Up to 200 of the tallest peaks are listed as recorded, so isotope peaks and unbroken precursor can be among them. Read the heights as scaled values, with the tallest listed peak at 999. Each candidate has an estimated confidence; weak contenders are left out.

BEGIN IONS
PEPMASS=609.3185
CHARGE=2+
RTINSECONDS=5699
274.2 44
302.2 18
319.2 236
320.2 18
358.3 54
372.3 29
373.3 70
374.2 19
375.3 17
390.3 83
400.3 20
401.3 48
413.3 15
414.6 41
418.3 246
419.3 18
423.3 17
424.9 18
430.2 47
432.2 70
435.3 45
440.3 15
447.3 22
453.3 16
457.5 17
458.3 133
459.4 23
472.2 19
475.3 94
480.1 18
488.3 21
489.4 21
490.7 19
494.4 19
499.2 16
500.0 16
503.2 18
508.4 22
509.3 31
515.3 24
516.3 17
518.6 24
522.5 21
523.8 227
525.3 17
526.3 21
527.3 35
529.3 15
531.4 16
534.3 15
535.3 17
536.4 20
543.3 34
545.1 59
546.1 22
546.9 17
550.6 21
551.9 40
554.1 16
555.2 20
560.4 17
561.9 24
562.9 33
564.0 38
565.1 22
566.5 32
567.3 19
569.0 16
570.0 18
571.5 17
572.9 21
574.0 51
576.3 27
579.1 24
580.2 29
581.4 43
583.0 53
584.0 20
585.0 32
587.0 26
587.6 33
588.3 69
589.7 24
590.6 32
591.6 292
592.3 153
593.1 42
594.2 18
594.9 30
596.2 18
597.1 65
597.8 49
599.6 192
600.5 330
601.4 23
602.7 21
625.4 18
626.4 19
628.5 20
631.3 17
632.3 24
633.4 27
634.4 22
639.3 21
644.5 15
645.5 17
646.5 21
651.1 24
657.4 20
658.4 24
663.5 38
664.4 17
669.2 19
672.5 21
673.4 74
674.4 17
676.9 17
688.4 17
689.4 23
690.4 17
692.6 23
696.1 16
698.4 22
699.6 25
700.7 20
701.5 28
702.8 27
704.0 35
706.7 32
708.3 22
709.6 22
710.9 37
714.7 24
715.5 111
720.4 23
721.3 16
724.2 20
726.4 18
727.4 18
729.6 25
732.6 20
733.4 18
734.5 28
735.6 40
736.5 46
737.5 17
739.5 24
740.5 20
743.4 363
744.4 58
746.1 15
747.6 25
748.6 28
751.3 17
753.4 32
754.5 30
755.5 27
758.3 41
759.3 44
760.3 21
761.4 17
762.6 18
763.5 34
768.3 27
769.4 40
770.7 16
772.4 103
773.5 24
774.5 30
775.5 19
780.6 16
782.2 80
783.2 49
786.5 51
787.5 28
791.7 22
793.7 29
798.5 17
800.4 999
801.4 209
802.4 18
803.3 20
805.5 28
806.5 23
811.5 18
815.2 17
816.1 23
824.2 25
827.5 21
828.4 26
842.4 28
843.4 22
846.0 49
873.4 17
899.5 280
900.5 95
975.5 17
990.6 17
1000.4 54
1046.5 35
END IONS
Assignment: GNFVGPTILHY
Reliability: almost certain
Chemical formula: C58H84N14O15 | Error: -1.3 ppm | Explained intensity: 40% | Backbone bonds with an ion: 5 of 10 | Order taken from the database: G1-N2, F3-V4, P6-T7, L9-Y11
Interpreted peaks:
mz,ion
432.2,y3
743.4,y6
800.4,y7
523.8,y9²⁺
418.3,b4
475.3,b5
673.4,b7
786.5,b8
458.3,b5-NH3
769.4,b8-NH3
390.3,a4
319.2,y2 or b3
899.5,y8 or b9
600.5,precursor-H2O²⁺
419.3,b4 iso1
459.4,b5-NH3 iso1
674.4,b7 iso1
744.4,y6 iso1
787.5,b8 iso1
801.4,y7 iso1

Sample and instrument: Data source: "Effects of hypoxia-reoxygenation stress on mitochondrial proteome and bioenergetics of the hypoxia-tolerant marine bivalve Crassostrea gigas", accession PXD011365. Organism of origin: Magallana gigas. Digested with trypsin. The fragmentation method was CID. MS2 resolution: low (0.5 m/z tolerance).